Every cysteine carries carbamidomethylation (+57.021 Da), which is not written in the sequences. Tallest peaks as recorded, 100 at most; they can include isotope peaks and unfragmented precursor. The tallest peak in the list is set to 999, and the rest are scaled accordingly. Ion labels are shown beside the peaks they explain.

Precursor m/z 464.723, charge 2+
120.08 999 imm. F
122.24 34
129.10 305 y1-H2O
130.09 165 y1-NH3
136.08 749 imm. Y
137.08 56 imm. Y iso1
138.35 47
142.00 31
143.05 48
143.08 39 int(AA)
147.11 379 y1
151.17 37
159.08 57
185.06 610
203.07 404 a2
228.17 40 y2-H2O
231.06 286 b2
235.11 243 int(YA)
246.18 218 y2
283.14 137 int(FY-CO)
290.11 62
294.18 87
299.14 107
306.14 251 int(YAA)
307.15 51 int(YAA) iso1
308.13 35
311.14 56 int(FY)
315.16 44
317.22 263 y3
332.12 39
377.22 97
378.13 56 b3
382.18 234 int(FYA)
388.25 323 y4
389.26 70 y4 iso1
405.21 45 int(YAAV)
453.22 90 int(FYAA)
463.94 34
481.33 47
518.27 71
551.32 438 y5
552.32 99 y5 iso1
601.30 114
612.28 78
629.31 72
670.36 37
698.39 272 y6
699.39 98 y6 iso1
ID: DDFYAAVK, 0.99
Monoisotopic mass: 927.4338 Da
Bond coverage: 6 of 7
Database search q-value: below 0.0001
Protein match: GATOR complex protein MIOS isoform X1 (LOC113501837, A0A7E5WET2)
Residues: 402-409
Species: Trichoplusia ni
Stretches of unproven order: none

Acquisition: The sample material stems from Trichoplusia ni. Sample details: strain: High Five cells; material: purified recombinant human UBR4/KCMF1/CALM1 complex with copurified insect proteins; extract: HisTrap affinity and size-exclusion purification. The proteins underwent trypsin digestion. Fragmentation: HCD; instrument: Orbitrap Exploris 480.